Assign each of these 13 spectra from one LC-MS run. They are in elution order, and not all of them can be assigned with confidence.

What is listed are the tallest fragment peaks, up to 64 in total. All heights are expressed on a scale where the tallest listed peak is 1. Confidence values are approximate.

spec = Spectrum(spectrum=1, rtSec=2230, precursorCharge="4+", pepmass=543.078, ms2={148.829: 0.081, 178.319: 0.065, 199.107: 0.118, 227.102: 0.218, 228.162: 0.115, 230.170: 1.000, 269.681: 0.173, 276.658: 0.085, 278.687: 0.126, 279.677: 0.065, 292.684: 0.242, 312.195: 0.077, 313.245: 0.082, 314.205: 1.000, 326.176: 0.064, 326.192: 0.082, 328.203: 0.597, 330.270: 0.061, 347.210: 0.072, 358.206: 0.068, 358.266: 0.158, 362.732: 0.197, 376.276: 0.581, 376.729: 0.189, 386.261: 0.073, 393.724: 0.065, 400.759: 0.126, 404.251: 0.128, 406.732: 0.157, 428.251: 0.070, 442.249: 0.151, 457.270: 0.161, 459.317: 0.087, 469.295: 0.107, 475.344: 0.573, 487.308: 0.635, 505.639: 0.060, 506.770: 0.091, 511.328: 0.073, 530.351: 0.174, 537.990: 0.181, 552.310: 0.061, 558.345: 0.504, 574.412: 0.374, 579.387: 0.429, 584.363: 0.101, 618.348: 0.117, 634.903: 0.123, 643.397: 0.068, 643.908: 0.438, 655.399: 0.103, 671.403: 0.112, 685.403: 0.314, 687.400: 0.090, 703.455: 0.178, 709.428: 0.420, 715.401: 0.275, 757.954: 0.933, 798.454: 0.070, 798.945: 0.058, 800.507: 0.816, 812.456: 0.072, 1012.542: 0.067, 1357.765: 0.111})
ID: K[TMT6plex]EAPPMEK[TMT6plex]PEVVK[TMT6plex] (high)
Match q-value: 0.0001
From protein: Small ribosomal subunit protein uS19 (RPS15, P62841)
Protein's organism: Homo sapiens
Peaks accounted for: 376.276 y1 +K[TMT6plex], 475.344 y2 +V, 574.412 y3 +V, 703.455 y4 +E, 800.507 y5 +P, 400.759 y5(2+), 579.387 y6(2+) +K[TMT6plex], 643.908 y7(2+) +E, 709.428 y8(2+) +M, 757.954 y9(2+) +P, 505.639 y9(3+), 537.990 y10(3+) +P, 487.308 b2 +K[TMT6plex]E, 558.345 b3 +A, 279.677 b3(2+), 655.399 b4 +P, 328.203 b4(2+), 376.729 b5(2+) +P, 442.249 b6(2+) +M, 1012.542 b7 +E, 506.770 b7(2+), 685.403 b8(2+) +K[TMT6plex], 457.270 b8(3+), 798.454 b10(2+) +PE, 358.266 y1-18, 634.903 y7-18(2+), 469.295 b2-18, 330.270 a1, 459.317 a2, 530.351 a3, 199.107 PE-28 internal, 227.102 PE internal, 584.363 EK[TMT6plex]P internal, 618.348 MEK[TMT6plex] internal, 715.401 PMEK[TMT6plex] internal, 812.456 PPMEK[TMT6plex] internal, 230.170 tag ion

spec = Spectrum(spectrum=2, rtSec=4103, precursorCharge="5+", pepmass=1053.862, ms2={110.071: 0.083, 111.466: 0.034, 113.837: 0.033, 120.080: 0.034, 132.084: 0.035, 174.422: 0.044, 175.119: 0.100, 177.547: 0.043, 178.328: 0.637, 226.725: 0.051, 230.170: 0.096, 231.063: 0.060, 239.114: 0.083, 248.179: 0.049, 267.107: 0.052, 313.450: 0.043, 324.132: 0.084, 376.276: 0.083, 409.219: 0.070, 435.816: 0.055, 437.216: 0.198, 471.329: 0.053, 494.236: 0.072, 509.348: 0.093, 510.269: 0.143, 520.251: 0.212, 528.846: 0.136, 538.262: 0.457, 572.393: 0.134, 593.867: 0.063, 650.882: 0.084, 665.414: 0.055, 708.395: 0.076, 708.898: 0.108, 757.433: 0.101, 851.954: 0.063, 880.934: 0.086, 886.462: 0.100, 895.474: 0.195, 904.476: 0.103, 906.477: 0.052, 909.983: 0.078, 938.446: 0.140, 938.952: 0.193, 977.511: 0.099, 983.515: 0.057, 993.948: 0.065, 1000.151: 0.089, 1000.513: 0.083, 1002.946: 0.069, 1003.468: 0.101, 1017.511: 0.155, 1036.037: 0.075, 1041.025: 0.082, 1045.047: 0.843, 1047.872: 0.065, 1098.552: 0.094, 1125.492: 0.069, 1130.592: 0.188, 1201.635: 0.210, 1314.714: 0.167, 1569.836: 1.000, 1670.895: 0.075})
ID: [TMT6plex]-VK[TMT6plex]LAADEDDDDDDEEDDDEDDDDDDFDDEEAEEK[TMT6plex]APVK[TMT6plex] with an M+3 precursor (high)
From protein: Nucleophosmin (NPM1, P06748)
Protein's organism: Homo sapiens
Peaks accounted for: 376.276 y1 +K[TMT6plex], 572.393 y3 +PV, 665.414 y8(2+), 851.954 y11(2+) +DEE, 435.816 b4(2+), 471.329 b5(2+) +A, 528.846 b6(2+) +D, 650.882 b8(2+) +ED, 708.395 b9(2+) +D, 880.934 b12(2+) +DDD, 938.446 b13(2+) +D, 993.948 b14-18(2+), 120.080 imm. F, 230.170 tag ion, 708.898 b9(2+) 13C, 938.952 b13(2+) 13C

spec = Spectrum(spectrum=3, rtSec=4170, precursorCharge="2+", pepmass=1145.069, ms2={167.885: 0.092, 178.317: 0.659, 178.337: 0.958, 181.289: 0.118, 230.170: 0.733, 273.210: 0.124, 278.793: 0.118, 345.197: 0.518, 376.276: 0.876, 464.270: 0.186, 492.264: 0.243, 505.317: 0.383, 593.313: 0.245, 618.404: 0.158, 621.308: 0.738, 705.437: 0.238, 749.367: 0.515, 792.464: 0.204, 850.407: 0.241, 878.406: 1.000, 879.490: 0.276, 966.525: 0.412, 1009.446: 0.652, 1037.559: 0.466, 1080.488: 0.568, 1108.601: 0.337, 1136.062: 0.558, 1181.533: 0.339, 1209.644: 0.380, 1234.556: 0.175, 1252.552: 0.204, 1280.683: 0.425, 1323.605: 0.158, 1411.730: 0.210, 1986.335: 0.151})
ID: [TMT6plex]-DFEQEMATAASSSSLEK[TMT6plex] (very high)
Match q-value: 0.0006
Peaks accounted for: 376.276 y1 +K[TMT6plex], 505.317 y2 +E, 618.404 y3 +L, 705.437 y4 +S, 792.464 y5 +S, 879.490 y6 +S, 966.525 y7 +S, 1037.559 y8 +A, 1108.601 y9 +A, 1209.644 y10 +T, 1280.683 y11 +A, 1411.730 y12 +M, 345.197 b1 +[TMT6plex]-D, 492.264 b2 +F, 621.308 b3 +E, 749.367 b4 +Q, 878.406 b5 +E, 1009.446 b6 +M, 1080.488 b7 +A, 1181.533 b8 +T, 1252.552 b9 +A, 1323.605 b10 +A, 1234.556 b9-18, 464.270 a2, 593.313 a3, 850.407 a5, 1136.062 precursor-18(2+), 230.170 tag ion

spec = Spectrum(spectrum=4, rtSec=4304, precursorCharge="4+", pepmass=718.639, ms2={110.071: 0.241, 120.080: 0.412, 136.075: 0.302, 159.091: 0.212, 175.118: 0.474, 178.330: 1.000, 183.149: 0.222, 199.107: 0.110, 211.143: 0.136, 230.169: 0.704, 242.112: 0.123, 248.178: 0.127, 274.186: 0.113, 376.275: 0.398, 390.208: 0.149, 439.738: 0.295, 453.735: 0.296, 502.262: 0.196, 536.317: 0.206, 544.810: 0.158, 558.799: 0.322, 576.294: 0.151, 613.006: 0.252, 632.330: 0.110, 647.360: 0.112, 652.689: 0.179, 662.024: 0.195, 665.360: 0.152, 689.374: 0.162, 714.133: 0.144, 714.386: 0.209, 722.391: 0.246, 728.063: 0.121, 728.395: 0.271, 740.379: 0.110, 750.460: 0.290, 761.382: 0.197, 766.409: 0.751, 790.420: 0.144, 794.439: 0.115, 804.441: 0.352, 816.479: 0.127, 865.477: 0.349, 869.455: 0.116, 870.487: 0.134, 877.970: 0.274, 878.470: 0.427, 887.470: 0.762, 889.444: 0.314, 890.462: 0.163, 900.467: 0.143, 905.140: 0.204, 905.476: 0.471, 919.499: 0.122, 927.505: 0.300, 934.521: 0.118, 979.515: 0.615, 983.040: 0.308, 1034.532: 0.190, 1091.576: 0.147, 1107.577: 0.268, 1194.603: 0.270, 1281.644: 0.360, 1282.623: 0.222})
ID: [TMT6plex]-DRYGGQPLFSEK[TMT6plex]FPTLWSGAR with an M+1 precursor (very high)
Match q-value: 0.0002
From protein: Heterogeneous nuclear ribonucleoprotein U-like protein 2 (HNRNPUL2, Q1KMD3)
Protein's organism: Homo sapiens
Peaks accounted for: 175.118 y1 +R, 390.208 y4 +SGA, 576.294 y5 +W, 689.374 y6 +L, 790.420 y7 +T, 887.470 y8 +P, 1034.532 y9 +F, 804.441 y12(2+) +SEK[TMT6plex], 877.970 y13(2+) +F, 934.521 y14(2+) +L, 983.040 y15(2+) +P, 453.735 b6(2+), 502.262 b7(2+) +P, 558.799 b8(2+) +L, 632.330 b9(2+) +F, 740.379 b11(2+) +SE, 613.006 b12(3+) +K[TMT6plex], 662.024 b13(3+) +F, 1091.576 b15(2+) +PT, 728.063 b15(3+), 869.455 y8-18, 761.382 b5-17, 889.444 b6-17, 714.133 precursor-17(4+), 120.080 imm. F, 136.075 imm. Y, 159.091 imm. W, 230.169 tag ion, 714.386 precursor-17(4+) 13C, 728.395 b15(3+) 13C, 878.470 y13(2+) 13C

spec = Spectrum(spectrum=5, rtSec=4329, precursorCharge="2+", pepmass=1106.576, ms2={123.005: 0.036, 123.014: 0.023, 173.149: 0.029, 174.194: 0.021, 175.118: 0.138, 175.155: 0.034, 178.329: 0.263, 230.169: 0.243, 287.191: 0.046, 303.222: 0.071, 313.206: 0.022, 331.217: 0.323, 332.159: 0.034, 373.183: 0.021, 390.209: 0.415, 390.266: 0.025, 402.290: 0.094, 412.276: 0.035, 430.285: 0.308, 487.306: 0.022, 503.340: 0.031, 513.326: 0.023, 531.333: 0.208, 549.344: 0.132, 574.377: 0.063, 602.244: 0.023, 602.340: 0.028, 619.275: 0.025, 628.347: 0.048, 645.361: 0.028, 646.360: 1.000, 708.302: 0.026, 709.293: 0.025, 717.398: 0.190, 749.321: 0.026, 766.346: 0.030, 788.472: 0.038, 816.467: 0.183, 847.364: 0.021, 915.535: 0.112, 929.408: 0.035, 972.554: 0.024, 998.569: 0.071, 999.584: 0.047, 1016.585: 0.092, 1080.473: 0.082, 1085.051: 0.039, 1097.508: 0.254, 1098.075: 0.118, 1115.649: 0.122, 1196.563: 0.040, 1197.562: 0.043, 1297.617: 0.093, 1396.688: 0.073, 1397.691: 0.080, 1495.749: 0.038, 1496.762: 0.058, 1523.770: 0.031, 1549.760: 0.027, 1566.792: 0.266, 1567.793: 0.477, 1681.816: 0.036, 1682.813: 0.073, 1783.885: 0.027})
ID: [TMT6plex]-TVTN[Deamidated]AVVTVPAYFNDSQR (very high)
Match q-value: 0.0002
From protein: Heat shock cognate 71 kDa protein (HSPA8, P11142)
Protein's organism: Homo sapiens
Peaks accounted for: 175.118 y1 +R, 390.209 y3 +SQ, 619.275 y5 +ND, 766.346 y6 +F, 929.408 y7 +Y, 1097.508 y9 +PA, 1196.563 y10 +V, 1297.617 y11 +T, 1396.688 y12 +V, 1495.749 y13 +V, 1566.792 y14 +A, 1681.816 y15 +N[Deamidated], 331.217 b1 +[TMT6plex]-T, 430.285 b2 +V, 531.333 b3 +T, 646.360 b4 +N[Deamidated], 717.398 b5 +A, 816.467 b6 +V, 915.535 b7 +V, 1016.585 b8 +T, 1115.649 b9 +V, 373.183 y3-17, 749.321 y6-17, 1080.473 y9-17, 1549.760 y14-17, 412.276 b2-18, 513.326 b3-18, 628.347 b4-18, 998.569 b8-18, 303.222 a1, 402.290 a2, 503.340 a3, 788.472 a6, 332.159 PAY internal, 708.302 PAYFND internal, 230.169 tag ion, 1197.562 y10 13C, 1397.691 y12 13C, 1496.762 y13 13C, 1567.793 y14 13C

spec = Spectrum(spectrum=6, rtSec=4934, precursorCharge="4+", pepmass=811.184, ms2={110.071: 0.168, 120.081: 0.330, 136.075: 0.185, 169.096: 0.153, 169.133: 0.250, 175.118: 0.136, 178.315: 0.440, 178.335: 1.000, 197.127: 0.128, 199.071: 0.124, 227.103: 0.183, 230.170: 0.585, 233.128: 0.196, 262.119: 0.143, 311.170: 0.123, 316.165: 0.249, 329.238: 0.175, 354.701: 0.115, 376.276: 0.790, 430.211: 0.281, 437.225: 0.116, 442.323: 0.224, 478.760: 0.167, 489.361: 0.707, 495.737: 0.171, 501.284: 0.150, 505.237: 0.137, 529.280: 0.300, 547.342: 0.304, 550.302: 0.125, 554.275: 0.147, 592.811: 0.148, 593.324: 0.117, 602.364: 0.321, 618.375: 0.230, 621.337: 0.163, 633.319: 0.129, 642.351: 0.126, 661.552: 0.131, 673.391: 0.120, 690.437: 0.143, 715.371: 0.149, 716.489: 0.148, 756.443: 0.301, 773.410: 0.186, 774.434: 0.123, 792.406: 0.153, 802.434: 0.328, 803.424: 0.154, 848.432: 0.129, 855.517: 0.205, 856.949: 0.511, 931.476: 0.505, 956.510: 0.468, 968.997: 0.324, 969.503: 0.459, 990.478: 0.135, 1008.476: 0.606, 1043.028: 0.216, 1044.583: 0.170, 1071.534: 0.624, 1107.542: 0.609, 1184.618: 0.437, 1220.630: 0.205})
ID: [TMT6plex]-VIC[Carbamidomethyl]AEEPYIC[Carbamidomethyl]K[TMT6plex]DFPETN[Deamidated]NILK[TMT6plex] (moderate) or [TMT6plex]-VIC[Carbamidomethyl]AEEPYIC[Carbamidomethyl]K[TMT6plex]DFPETNNILK[TMT6plex] with an M+1 precursor (very low)
From protein: GMP synthase [glutamine-hydrolyzing] (GMPS, P49915)
Protein's organism: Homo sapiens
Peaks accounted for for the leading candidate: 376.276 y1 +K[TMT6plex], 489.361 y2 +L, 716.489 y4 +NI, 329.238 b1 +[TMT6plex]-V, 442.323 b2 +I, 673.391 b4 +C[Carbamidomethyl]A, 802.434 b5 +E, 931.476 b6 +E, 968.997 b12(2+), 1044.583 y7-17, 774.434 a5, 633.319 C[Carbamidomethyl]K[TMT6plex]D internal, 120.081 imm. F, 136.075 imm. Y, 230.170 tag ion, 969.503 b12(2+) 13C

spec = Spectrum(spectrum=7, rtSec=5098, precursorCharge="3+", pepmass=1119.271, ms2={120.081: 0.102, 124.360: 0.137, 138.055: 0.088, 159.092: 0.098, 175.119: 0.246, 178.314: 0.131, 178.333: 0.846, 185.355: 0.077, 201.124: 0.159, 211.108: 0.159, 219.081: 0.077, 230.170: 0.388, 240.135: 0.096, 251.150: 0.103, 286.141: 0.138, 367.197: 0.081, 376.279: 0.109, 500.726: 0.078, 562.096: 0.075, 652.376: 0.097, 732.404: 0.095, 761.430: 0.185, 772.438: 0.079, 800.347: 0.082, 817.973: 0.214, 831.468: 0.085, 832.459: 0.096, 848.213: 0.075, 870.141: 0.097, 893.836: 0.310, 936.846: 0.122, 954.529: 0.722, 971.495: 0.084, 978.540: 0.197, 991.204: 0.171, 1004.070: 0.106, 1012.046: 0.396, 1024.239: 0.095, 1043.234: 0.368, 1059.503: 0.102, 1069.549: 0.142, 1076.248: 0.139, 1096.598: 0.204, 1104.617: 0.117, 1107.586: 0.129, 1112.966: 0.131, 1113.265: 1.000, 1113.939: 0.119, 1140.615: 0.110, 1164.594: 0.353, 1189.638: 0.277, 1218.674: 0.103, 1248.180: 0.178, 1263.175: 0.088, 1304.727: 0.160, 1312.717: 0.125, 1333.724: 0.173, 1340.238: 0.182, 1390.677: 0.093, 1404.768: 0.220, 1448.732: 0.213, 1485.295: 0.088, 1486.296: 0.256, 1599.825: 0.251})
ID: EVGVYEALK[TMT6plex]DDSWLK[TMT6plex]GEFVTTVQQR (very high)
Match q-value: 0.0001
From protein: Malate dehydrogenase, cytoplasmic (MDH1, P40925)
Protein's organism: Homo sapiens
Peaks accounted for: 175.119 y1 +R, 732.404 y6, 831.468 y7 +V, 978.540 y8 +F, 1107.586 y9 +E, 1164.594 y10 +G, 761.430 y11(2+) +K[TMT6plex], 817.973 y12(2+) +L, 954.529 y14(2+) +SW, 1012.046 y15(2+) +D, 1069.549 y16(2+) +D, 1248.180 y17(2+) +K[TMT6plex], 1304.727 y18(2+) +L, 1340.238 y19(2+) +A, 1404.768 y20(2+) +E, 1486.296 y21(2+) +Y, 1043.234 y23(3+) +GV, 1076.248 y24(3+) +V, 286.141 b3 +EVG, 1218.674 b9, 1333.724 b10 +D, 1448.732 b11 +D, 1096.598 b15(2+), 1189.638 b17(2+) +GE, 1263.175 b18(2+) +F, 1312.717 b19(2+) +V, 211.108 b2-18, 367.197 b4-18, 201.124 a2, 1113.265 precursor-18(3+), 120.081 imm. F, 159.092 imm. W, 230.170 tag ion

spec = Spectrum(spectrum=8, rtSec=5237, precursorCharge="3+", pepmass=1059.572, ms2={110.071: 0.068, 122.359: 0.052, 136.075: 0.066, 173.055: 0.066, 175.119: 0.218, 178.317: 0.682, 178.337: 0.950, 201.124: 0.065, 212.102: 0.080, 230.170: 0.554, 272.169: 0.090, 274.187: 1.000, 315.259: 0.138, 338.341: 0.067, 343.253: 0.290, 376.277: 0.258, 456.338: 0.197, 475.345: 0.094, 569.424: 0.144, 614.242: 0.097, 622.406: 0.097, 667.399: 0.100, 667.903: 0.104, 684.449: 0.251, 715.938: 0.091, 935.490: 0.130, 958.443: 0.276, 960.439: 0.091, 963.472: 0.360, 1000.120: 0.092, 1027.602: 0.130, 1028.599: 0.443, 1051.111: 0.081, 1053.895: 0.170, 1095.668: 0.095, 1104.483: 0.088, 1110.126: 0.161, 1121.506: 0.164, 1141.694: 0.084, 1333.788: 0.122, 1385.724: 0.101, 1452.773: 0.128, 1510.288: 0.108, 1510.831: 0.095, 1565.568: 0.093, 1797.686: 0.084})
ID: [TMT6plex]-LLLDNTQIMNALQK[TMT6plex]YPNC[Carbamidomethyl]PTDVR with an M+1 precursor (moderate) or [TMT6plex]-LLLDNTQIMN[Deamidated]ALQK[TMT6plex]YPNC[Carbamidomethyl]PTDVR (very low)
From protein: Origin recognition complex subunit 4 (ORC4, O43929)
Protein's organism: Homo sapiens
Peaks accounted for for the leading candidate: 175.119 y1 +R, 274.187 y2 +V, 958.443 y8, 1121.506 y9 +Y, 343.253 b1 +[TMT6plex]-L, 456.338 b2 +L, 569.424 b3 +L, 684.449 b4 +D, 1027.602 b7 +NTQ, 1104.483 y9-17, 1385.724 b20-17(2+), 315.259 a1, 136.075 imm. Y, 230.170 tag ion, 1028.599 b7 13C

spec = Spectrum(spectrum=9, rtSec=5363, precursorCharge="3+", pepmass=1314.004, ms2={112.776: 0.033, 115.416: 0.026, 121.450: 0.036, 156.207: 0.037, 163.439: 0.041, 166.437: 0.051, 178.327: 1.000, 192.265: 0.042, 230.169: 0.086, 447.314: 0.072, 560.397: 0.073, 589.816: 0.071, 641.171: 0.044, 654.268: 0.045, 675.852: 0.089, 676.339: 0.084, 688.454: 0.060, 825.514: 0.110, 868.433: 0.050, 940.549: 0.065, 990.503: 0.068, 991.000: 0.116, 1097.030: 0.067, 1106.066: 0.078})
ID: [TMT6plex]-MMVDK[TMT6plex]DGDVTVTNDGATILSMMDVDHQIAK[TMT6plex] with an M+2 precursor (high)
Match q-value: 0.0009
From protein: T-complex protein 1 subunit epsilon (CCT5, P48643)
Protein's organism: Homo sapiens
Peaks accounted for: 447.314 y2 +AK[TMT6plex], 560.397 y3 +I, 688.454 y4 +Q, 825.514 y5 +H, 940.549 y6 +D, 589.816 b6(2+), 675.852 b8(2+) +GD, 990.503 b14(2+), 230.169 tag ion, 991.000 b14(2+) 13C

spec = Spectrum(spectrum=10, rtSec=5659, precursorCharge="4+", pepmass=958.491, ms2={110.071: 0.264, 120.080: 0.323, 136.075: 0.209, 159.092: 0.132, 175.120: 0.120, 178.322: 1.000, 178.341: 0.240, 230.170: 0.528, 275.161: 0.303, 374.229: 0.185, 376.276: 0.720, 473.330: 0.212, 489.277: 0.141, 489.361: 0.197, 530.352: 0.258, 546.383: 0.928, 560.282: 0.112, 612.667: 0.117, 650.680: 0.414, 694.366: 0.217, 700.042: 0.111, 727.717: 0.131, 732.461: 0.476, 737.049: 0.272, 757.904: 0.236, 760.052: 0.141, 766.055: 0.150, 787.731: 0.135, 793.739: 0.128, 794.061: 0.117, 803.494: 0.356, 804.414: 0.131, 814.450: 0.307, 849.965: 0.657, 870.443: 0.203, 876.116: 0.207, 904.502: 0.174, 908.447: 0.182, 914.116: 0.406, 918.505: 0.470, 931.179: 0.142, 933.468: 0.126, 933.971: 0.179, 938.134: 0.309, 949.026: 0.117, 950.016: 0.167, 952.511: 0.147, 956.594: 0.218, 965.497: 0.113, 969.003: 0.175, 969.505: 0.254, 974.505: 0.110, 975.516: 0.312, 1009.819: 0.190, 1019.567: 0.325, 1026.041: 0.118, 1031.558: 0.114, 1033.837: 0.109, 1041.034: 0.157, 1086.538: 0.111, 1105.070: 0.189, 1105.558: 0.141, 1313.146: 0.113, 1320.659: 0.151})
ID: [TMT6plex]-NLSQILSDREEIAHNMQSTLDDATDAWGIK[TMT6plex] with an M+1 precursor (very high)
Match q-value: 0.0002
From protein: Stomatin (STOM, P27105)
Protein's organism: Homo sapiens
Peaks accounted for: 376.276 y1 +K[TMT6plex], 489.361 y2 +I, 546.383 y3 +G, 732.461 y4 +W, 803.494 y5 +A, 1019.567 y7 +TD, 1320.659 y10 +DDA, 757.904 b11(2+), 814.450 b12(2+) +I, 849.965 b13(2+) +A, 918.505 b14(2+) +H, 612.667 b14(3+), 975.516 b15(2+) +N, 650.680 b15(3+), 1041.034 b16(2+) +M, 694.366 b16(3+), 1105.070 b17(2+) +Q, 737.049 b17(3+), 766.055 b18(3+) +S, 1313.146 b21(2+) +TLD, 914.116 b22(3+) +D, 1009.819 b25(3+) +ATD, 110.071 imm. H, 159.092 imm. W, 230.170 tag ion

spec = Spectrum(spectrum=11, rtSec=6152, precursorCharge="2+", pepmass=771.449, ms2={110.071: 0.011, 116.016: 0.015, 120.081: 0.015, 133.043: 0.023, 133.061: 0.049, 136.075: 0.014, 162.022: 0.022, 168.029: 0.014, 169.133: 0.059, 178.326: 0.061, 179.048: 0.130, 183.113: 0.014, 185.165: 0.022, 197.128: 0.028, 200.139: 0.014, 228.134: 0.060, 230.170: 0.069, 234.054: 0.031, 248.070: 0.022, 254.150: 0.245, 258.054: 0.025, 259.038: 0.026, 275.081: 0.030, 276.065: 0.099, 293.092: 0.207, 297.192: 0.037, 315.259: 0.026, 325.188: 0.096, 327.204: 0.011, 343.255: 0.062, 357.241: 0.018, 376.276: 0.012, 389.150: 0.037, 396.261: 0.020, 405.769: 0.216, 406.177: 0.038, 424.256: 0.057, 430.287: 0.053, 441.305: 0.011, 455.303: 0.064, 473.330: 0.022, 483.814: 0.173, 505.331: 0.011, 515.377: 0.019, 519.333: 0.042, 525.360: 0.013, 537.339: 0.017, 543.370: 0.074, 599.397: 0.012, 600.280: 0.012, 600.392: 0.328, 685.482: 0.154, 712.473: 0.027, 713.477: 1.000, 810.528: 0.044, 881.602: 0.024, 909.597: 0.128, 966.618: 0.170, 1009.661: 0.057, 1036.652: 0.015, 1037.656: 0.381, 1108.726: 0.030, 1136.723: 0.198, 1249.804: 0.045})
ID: [TMT6plex]-ISLGLPVGAVINC[Carbamidomethyl] (very high)
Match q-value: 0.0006
From protein: Large ribosomal subunit protein uL14 (RPL23, P62829)
Protein's organism: Homo sapiens
Peaks accounted for: 179.048 y1 +C[Carbamidomethyl], 293.092 y2 +N, 406.177 y3 +I, 343.255 b1 +[TMT6plex]-I, 430.287 b2 +S, 543.370 b3 +L, 600.392 b4 +G, 713.477 b5 +L, 810.528 b6 +P, 909.597 b7 +V, 966.618 b8 +G, 1037.656 b9 +A, 1136.723 b10 +V, 1249.804 b11 +I, 275.081 y2-18, 276.065 y2-17, 389.150 y3-17, 525.360 b3-18, 315.259 a1, 515.377 a3, 685.482 a5, 881.602 a7, 1009.661 a9, 1108.726 a10, 169.133 PV-28 internal, 197.128 PV internal, 200.139 IN-28 internal, 228.134 IN internal, 254.150 PVG internal, 325.188 PVGA internal, 327.204 VIN internal, 424.256 PVGAV internal, 537.339 PVGAVI internal, 133.043 imm. C(cam), 230.170 tag ion

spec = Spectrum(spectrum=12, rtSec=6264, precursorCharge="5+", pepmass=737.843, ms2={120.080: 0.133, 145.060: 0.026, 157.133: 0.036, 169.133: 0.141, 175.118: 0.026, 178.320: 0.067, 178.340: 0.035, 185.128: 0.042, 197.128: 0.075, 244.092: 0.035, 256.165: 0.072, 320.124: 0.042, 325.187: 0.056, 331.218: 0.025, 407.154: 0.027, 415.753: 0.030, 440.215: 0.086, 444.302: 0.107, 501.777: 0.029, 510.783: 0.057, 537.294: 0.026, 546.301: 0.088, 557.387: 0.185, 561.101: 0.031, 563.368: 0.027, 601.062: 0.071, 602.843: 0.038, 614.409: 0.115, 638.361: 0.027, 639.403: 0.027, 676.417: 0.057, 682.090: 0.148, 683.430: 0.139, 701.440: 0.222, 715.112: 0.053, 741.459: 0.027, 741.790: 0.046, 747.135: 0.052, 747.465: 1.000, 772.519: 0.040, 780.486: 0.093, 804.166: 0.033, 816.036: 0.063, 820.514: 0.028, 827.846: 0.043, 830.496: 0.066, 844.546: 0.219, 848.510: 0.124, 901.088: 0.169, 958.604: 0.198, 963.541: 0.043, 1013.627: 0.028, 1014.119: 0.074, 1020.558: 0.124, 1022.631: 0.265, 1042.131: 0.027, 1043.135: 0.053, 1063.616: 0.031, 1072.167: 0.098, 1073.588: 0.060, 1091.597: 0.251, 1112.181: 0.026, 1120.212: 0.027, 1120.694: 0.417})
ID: [TMT6plex]-TIIGSFN[Deamidated]GALAAVPVQDLGSTVIK[TMT6plex]EVLK[TMT6plex]R (very high)
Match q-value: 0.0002
From protein: Acetyl-CoA acetyltransferase, cytosolic (ACAT2, Q9BWD1)
Protein's organism: Homo sapiens
Peaks accounted for: 175.118 y1 +R, 772.519 y9(2+), 816.036 y10(2+) +S, 844.546 y11(2+) +G, 563.368 y11(3+), 901.088 y12(2+) +L, 601.062 y12(3+), 958.604 y13(2+) +D, 639.403 y13(3+), 1022.631 y14(2+) +Q, 682.090 y14(3+), 1072.167 y15(2+) +V, 715.112 y15(3+), 1120.694 y16(2+) +P, 747.465 y16(3+), 780.486 y17(3+) +V, 804.166 y18(3+) +A, 827.846 y19(3+) +A, 331.218 b1 +[TMT6plex]-T, 444.302 b2 +I, 557.387 b3 +I, 614.409 b4 +G, 701.440 b5 +S, 848.510 b6 +F, 963.541 b7 +N[Deamidated], 1020.558 b8 +G, 1091.597 b9 +A, 1013.627 y14-18(2+), 1014.119 y14-17(2+), 1112.181 y16-17(2+), 683.430 b5-18, 830.496 b6-18, 1073.588 b9-18, 820.514 a6, 145.060 GS internal, 157.133 AL-28 internal, 169.133 VP-28 internal, 185.128 AL internal, 197.128 VP internal, 244.092 QD internal, 256.165 ALA internal, 320.124 FN[Deamidated]G internal, 325.187 PVQ internal, 407.154 GSFN[Deamidated] internal, 440.215 PVQD internal, 120.080 imm. F

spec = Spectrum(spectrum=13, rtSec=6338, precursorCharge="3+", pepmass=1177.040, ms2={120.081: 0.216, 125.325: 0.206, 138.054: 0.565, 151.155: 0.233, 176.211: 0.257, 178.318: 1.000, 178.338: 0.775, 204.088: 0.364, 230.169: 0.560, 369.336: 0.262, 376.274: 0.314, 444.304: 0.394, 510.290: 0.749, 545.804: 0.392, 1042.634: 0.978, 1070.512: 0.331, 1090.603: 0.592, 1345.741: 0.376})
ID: [TMT6plex]-TIIGSFNGALAAVPVQDLGSTVIK[TMT6plex]EVLK[TMT6plex] with an M+1 precursor (low)
Peaks accounted for: 376.274 y1 +K[TMT6plex], 1042.634 y15(2+), 1090.603 b9, 120.081 imm. F, 230.169 tag ion

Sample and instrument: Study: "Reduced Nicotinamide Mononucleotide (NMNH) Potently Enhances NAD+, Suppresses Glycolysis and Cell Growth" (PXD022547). Organism: Homo sapiens. The sample: material: cultured cells. Enzyme: trypsin. Spectra from Orbitrap Fusion Lumos, fragmentation method HCD.